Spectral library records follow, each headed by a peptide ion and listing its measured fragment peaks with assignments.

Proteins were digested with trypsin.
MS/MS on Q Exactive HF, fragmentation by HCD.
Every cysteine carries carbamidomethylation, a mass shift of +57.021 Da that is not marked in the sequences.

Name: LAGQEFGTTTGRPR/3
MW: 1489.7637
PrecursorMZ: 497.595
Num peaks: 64
101.071 5 imm(Q)
120.081 7 imm(F)
129.066 5 int AG
136.076 13
141.066 3
147.112 2
157.133 41 a2
169.061 8
175.119 8 y1
185.128 20 b2
186.087 14 int GQ
229.129 5
231.113 2
241.081 2
242.150 3 b3
249.123 3
257.124 3 int AGQ
258.107 2 int QE
259.176 2
265.118 7
272.171 9 y2
293.112 2
298.103 4
315.129 7 int GQE
344.198 2 y6^2+
359.240 2
394.722 4 y7^2+
402.212 2
411.210 4
423.232 17 y8^2+
441.219 4
458.307 2
468.266 3 y4-17
469.297 3
485.293 2 y4
487.762 3 y9-18^2+
552.283 8 y10-18^2+
561.288 35 y10^2+
569.314 4 y5-17
586.343 3 y5
607.801 2
616.310 2 y11-18^2+
616.805 10 y11-17^2+
625.317 9 y11^2+
631.815 4
636.309 5
644.823 4 y12-18^2+
645.317 9 y12-17^2+
653.828 100 y12^2+
670.362 5 y6-17
680.339 4 y13-18^2+
680.834 5 y13-17^2+
687.388 4 y6
689.346 68 y13^2+
701.393 9
771.411 2 y7-17
828.431 10 y8-17
830.438 3
845.456 7 y8
975.499 6 y9-17
992.524 4 y9
1104.539 3 y10-17
1121.566 2 y10
1150.547 2
ID confidence: 99%

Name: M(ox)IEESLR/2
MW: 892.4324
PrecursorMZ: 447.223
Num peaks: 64
100.076 5
102.055 9 imm(E)
110.071 6
120.081 12
124.112 6
129.102 26
130.032 5
130.065 5
130.086 9
131.082 7
136.075 11
141.066 7
141.102 11
143.118 16
147.113 17
149.024 27
152.107 5
157.133 5
158.093 6 y1-17
159.077 7
169.061 21
169.134 44
173.129 6
175.119 39 y1
187.071 16
197.128 5 b2-64
201.123 4
233.132 73 a2
240.134 18
258.157 5
261.127 7 b2
268.129 11
273.135 11
288.202 6 y2
297.159 5
306.668 11
322.155 6
325.150 12
343.018 6
346.688 5
359.028 7
361.026 14
372.198 19
375.235 30 y3
378.698 36
415.225 33 precursor-64^2+
436.198 17
437.201 21
438.710 8 precursor-17^2+
485.283 6
486.263 8 y4-18
504.277 37 y4
542.305 26
543.308 49
550.282 6
606.302 14
607.306 35
608.301 12
615.309 14 y5-18
616.300 6 y5-17
633.320 100 y5
642.376 5
746.401 20 y6
756.389 82
ID confidence: 99%

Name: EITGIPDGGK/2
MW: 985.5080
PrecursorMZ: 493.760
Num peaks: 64
101.071 6
102.055 4 a1
120.081 5
126.055 3
129.066 7
129.103 8 y1-18
130.087 3 y1-17
136.076 100
143.118 3
147.113 5 y1
159.077 3
170.093 14
170.118 3
171.077 11
173.129 15
175.119 4
180.077 6
187.145 4
188.103 8
197.129 17
198.088 34
199.072 6
201.124 4
204.135 3 y2
213.087 4
215.139 50 a2
216.098 10
225.123 4 b2-18
233.092 6
243.134 5 b2
244.166 4
251.103 5
261.156 25 y3
270.109 3 int PDG
279.098 17
295.186 3
308.161 8
316.129 9
326.171 7 b3-18
327.130 5 int PDGG
334.140 6
337.187 4
343.141 12
344.124 5
345.141 3
361.151 20
362.134 4
365.182 11
366.129 4
376.183 6 y4
379.162 3
383.193 8 b4-18
394.209 3
404.194 4
431.157 12
452.224 3
455.225 10 y5-18
473.236 83 y5
476.178 58
551.293 3
586.321 5 y6
643.342 12 y7
721.365 7
744.390 24 y8
ID confidence: 99%

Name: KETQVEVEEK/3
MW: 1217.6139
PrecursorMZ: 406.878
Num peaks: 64
101.071 6 imm(Q)
102.055 46 imm(E)
120.081 10
129.066 5
129.102 70 y1-18
130.050 8
130.086 48 y1-17
131.082 16
147.113 100 y1
159.076 4
175.119 6
183.113 43
195.076 4
195.113 13
201.124 23 int VE-28
211.108 11 int VE-18
212.140 5
213.087 4
229.118 26 int VE
230.113 13 int TQ
233.165 39
240.134 29 b2-18
241.082 9 int EE-18
241.117 4 b2-17
244.129 5 b4^2+
249.139 11
258.145 69 b2
259.093 12 int EE
260.197 17
261.160 12
262.147 6
271.153 19
276.155 50 y2
329.181 5 int TQV
340.151 8 int EVE-18
341.182 7 b3-18
351.167 9
357.213 5
358.161 8 int EVE
358.208 7
359.192 14 b3
369.177 12
376.219 40
387.187 56 y3-18
405.198 27 y3
409.168 5
426.199 6
434.204 18
452.214 15
469.241 6 b4-18
470.224 32 b4-17
487.251 51 b4
504.267 68 y4
525.199 4
541.300 4
558.325 8 a5
568.310 5 b5-18
569.293 12 b5-17
586.320 22 b5
615.299 48 y5-18
633.310 55 y5
654.242 10
715.363 6 b6
732.378 10 y6
ID confidence: 99%

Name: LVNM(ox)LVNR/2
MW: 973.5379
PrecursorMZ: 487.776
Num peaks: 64
115.087 3
120.081 3
129.102 22
130.086 11
147.113 13
170.092 4
175.119 15 y1
181.061 4
185.165 100 a2
198.087 5
200.139 10
204.134 3
213.159 16 b2
214.119 5 int VN
221.095 8
228.134 13
230.150 7
235.108 3
244.166 5
260.197 13
262.085 13 int NM(ox)
272.135 5 y2-17
289.161 16 y2
292.679 3 y5-64^2+
294.148 3
311.172 3
324.678 3 y5^2+
327.202 6 b3
332.674 13
341.187 12
341.218 6
349.701 6 y6-64^2+
364.673 8
375.170 6 int NM(ox)L
381.699 7 y6^2+
388.229 28 y3
390.721 5
423.164 8
446.244 9 a4
455.249 17
470.298 5
474.237 6 b4
478.205 6
478.697 6
501.314 34 y4
508.266 4
551.308 3
579.304 5
584.351 13 y5-64
627.359 3
648.351 13 y5
652.355 4
662.341 3
680.349 8
681.366 12
698.394 93 y6-64
745.368 6 y6-17
762.392 61 y6
773.359 4
781.400 4
797.461 13 y7-64
808.431 3
861.459 9 y7
872.429 4
ID confidence: 99%